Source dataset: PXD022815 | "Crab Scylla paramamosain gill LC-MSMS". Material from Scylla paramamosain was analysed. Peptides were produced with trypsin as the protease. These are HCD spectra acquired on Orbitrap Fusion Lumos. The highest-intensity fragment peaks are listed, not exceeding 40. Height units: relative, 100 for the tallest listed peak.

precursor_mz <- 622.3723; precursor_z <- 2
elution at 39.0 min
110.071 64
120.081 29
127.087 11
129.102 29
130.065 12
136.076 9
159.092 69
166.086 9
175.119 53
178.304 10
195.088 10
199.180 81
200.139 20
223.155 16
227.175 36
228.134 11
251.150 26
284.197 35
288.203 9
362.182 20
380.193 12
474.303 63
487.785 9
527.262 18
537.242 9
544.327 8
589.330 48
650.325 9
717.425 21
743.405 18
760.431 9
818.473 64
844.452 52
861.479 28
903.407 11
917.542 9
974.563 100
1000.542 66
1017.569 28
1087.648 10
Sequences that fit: no reliable match
Neutral mass: 1242.730 Da